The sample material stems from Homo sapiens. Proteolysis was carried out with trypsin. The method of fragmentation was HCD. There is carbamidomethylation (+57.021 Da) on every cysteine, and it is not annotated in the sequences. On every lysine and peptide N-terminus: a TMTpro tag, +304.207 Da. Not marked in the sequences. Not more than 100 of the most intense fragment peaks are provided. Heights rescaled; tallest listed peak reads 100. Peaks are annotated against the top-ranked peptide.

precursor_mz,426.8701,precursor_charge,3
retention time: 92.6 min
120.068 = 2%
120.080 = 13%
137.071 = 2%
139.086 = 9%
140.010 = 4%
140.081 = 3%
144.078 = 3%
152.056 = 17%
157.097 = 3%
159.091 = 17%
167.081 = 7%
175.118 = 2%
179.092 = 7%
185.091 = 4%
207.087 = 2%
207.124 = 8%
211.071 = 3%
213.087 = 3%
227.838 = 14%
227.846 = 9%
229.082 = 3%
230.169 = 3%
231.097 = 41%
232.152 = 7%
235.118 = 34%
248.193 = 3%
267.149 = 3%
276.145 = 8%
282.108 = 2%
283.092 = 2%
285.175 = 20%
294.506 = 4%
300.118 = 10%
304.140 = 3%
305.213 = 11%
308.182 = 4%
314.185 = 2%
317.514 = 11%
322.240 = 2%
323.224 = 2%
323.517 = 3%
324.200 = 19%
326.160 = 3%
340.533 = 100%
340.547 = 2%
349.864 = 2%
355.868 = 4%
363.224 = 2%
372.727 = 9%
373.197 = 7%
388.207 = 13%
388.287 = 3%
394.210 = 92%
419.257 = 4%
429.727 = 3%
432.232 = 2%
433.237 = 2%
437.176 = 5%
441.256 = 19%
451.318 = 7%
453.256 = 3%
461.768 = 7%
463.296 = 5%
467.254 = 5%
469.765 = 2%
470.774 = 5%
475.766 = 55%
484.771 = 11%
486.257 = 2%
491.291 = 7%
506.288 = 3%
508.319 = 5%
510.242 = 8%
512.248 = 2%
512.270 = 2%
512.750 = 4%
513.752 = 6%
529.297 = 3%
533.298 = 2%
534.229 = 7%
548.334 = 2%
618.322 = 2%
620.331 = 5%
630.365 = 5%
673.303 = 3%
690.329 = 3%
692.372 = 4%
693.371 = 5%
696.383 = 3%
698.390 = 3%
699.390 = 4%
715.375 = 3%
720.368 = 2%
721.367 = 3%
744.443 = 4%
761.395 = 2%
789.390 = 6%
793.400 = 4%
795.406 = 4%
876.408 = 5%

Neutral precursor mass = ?
1277.588 Da, found by subtracting 1.00728 from the m/z and multiplying the difference by 3.

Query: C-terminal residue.
Aspartate [D].

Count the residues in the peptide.
The peptide is 7 residues long.

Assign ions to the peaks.
  394.210 parent-H3PO4 3+
  475.766 b5-H3PO4 2+
  231.097 y2
  324.200 b2 2+
  441.256 b4 2+
  159.091 immonium W
  305.213 intact tag
  300.118 y3-H3PO4
  372.727 b3 2+
  491.291 b1
  534.229 y5-H3PO4
  463.296 a1
  437.176 y4-H3PO4
  630.365 b2-NH3
  744.443 b3
  690.329 y6-H3PO4
  213.087 y2-H2O

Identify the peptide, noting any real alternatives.
WRPHS[Phospho]PD
Estimated confidence: 95%

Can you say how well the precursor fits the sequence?
Computed m/z 426.8699, giving +0.5 ppm error.

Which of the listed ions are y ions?
y2.

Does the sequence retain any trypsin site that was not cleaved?
No missed cleavages.

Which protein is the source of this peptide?
GRB10-interacting GYF protein 2 (GIGYF2, Q6Y7W6), residues 232 to 238.